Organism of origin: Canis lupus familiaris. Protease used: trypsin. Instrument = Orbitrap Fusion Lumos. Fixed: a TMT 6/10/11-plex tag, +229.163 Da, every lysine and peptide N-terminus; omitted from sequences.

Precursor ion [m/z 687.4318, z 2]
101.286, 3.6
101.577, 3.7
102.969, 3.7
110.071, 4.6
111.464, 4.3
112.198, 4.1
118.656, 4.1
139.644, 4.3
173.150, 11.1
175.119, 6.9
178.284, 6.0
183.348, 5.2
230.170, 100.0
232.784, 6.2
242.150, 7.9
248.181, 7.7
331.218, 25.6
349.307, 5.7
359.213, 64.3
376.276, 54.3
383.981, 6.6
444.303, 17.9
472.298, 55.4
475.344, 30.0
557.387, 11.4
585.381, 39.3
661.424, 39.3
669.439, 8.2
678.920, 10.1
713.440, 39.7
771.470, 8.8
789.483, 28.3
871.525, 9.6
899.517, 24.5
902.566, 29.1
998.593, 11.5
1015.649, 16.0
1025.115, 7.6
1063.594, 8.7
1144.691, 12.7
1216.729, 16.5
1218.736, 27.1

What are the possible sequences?
EIIQWVK
Reliability: almost certain

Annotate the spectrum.
| m/z | ion |
|---|---|
| 230.170 | intact tag |
| 359.213 | b1 |
| 472.298 | b2 |
| 376.276 | y1 |
| 713.440 | b4 |
| 585.381 | b3 |
| 661.424 | y3 |
| 475.344 | y2 |
| 902.566 | y5 |
| 789.483 | y4 |
| 331.218 | a1 |
| 899.517 | b5 |
| 444.303 | a2 |
| 1015.649 | y6 |
| 998.593 | b6 |
| 557.387 | a3 |
| 678.920 | prec-NH3(2+) |
| 871.525 | a5 |
| 771.470 | y4-H2O |
| 242.150 | internal IQ |

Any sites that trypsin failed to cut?
No missed sites.

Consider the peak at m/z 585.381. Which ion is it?
The ion observed at m/z 585.381 is b3. It represents the first 3 residues (EII), charge 1+.